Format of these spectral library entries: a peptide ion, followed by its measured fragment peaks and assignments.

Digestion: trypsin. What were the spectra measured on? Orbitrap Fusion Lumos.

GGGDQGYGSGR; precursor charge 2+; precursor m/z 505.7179
114.377	6	?
115.050	11	b2
127.050	9	?
129.102	22	?
131.778	7	?
134.484	6	?
147.113	13	?
172.072	12	b3
175.119	16	y1
181.248	7	?
185.056	10	?
191.735	7	?
244.092	13	internal DQ
253.559	10	?
262.140	56	?
287.098	15	b4
288.204	26	?
289.206	46	?
373.172	12	?
376.194	69	y4
488.198	49	?
539.256	26	y5
561.234	11	?
596.278	100	y6
707.309	24	y7-NH3
724.339	27	y7
839.367	10	y8
ID confidence: 0.99

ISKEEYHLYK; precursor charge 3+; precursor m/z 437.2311
110.071	19	immonium H
129.102	100	y1-H2O
130.086	15	y1-NH3
136.076	19	immonium Y
147.113	22	y1
173.128	12	a2
175.119	14	?
178.211	4	?
198.123	5	internal SK-H2O
201.123	7	b2
216.133	17	internal SK
251.149	9	internal HL
301.130	5	internal YH
310.176	27	y2
327.166	5	internal SKE-H2O
344.200	5	?
345.176	6	internal SKE
414.212	10	internal YHL
423.260	12	y3
430.172	6	internal EYH
444.215	7	b7²⁺
531.226	5	?
541.200	6	?
543.260	5	?
559.214	15	internal EEYH
560.319	11	y4
654.289	6	?
672.295	18	?
706.330	5	?
723.378	13	y5
746.347	8	?
774.342	23	?
835.365	11	?
852.420	15	y6
887.425	11	b7
963.451	24	y7-H2O
981.464	45	y7
1092.546	5	?
1109.563	12	y8
1196.595	35	y9
ID confidence: 0.99

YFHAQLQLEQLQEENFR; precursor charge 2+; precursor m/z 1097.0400
110.071	59	immonium H
136.075	6	immonium Y
175.119	11	y1
178.189	10	?
181.108	9	internal HA-CO
209.103	33	internal HA
283.145	8	a2
285.134	10	internal FH
313.129	6	?
319.151	15	?
337.162	16	internal HAQ
384.165	10	?
419.202	6	y3-NH3
430.187	23	b3-H2O
436.230	18	y3
448.196	100	b3
519.237	26	b4
536.264	6	?
565.273	12	y4
578.305	6	?
647.291	26	b5
694.319	6	y5
760.383	14	b6
761.374	7	?
822.372	11	y6
888.439	15	b7
935.461	12	y7
942.469	13	?
1063.516	30	y8
1192.561	25	y9
1305.625	22	y10
1306.646	14	?
1415.684	24	y11-H2O
1433.698	37	y11
1546.786	19	y12
1657.828	16	y13-NH3
1674.823	11	y13
1675.859	19	?
1745.885	15	y14
1747.852	6	?
ID confidence: 0.99

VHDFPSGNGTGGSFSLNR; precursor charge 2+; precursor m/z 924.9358
110.064	3	?
110.071	17	immonium H
110.078	2	?
117.857	3	?
125.746	2	?
125.914	3	?
136.076	5	?
148.135	5	?
156.069	3	?
166.061	22	?
175.119	8	y1
178.192	6	?
209.140	12	a2
220.108	13	?
237.134	51	b2
253.093	14	internal HD
281.090	4	?
334.150	8	b3-H2O
352.161	70	b3
379.164	4	?
382.152	8	?
400.161	7	internal HDF
428.156	13	?
471.234	10	a4
499.226	8	b4
675.828	4	y14²⁺
676.812	4	?
837.417	14	y8
916.427	4	p-NH3²⁺
995.485	12	y10
1073.919	4	?
1166.538	6	y12
1253.579	10	y13
1333.624	8	y14-NH3
1350.630	100	y14
1352.651	6	?
1497.694	13	y15
1498.712	17	?
1612.723	14	y16
1749.778	14	y17
ID confidence: 0.99